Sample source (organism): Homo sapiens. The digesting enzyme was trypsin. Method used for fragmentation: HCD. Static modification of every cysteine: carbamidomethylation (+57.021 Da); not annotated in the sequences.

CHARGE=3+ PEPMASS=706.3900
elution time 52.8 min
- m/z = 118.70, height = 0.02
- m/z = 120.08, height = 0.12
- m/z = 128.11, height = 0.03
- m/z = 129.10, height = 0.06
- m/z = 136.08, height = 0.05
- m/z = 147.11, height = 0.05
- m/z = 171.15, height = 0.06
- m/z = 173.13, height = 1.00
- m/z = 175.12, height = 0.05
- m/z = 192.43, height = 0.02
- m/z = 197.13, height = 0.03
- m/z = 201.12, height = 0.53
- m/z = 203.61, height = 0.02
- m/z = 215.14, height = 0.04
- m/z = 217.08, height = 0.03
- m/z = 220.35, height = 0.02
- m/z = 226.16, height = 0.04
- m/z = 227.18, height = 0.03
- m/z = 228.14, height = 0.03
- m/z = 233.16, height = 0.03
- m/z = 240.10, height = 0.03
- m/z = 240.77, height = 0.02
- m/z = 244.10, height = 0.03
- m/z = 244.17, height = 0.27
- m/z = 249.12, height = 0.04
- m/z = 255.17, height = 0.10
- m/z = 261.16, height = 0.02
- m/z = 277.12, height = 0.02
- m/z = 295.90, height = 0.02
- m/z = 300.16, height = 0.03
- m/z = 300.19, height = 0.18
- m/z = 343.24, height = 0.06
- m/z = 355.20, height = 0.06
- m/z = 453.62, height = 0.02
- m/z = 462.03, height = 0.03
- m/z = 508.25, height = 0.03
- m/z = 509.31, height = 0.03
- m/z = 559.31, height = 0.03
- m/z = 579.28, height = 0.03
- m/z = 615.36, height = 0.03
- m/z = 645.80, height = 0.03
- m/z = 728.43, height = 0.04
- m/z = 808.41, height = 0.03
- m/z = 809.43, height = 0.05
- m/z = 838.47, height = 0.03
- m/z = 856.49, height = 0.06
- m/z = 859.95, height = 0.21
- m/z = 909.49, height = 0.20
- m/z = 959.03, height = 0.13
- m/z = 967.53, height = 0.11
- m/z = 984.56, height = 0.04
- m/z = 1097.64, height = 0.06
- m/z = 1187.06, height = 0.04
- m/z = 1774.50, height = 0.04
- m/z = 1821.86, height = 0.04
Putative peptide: SLVVTN(deam)EYLLQQLNKEPK [0.99]
Molecular formula: C95H157N23O31
Monoisotopic mass: 2116.1416 Da
Share of listed intensity explained: 73%
Protein match: Leucine-rich repeat-containing protein 36 (LRRC36, Q1X8D7)
Species: Homo sapiens
Precursor neutral mass: 2116.148 Da
Residues the ladder does not order: S1-L2, N6-L9, L13-E16
Labelled peaks: [(129.10, "y1-H2O"), (136.08, "imm. Y"), (147.11, "y1"), (173.13, "a2"), (201.12, "b2"), (217.08, "internal TN(deam)"), (226.16, "y2-H2O"), (227.18, "internal LL"), (228.14, "internal LN"), (244.17, "y2"), (300.19, "b3"), (355.20, "y3-H2O"), (728.43, "y6"), (809.43, "y13++"), (856.49, "y7"), (859.95, "y14++"), (909.49, "y15++"), (959.03, "y16++"), (967.53, "y8-NH3"), (984.56, "y8"), (1097.64, "y9")]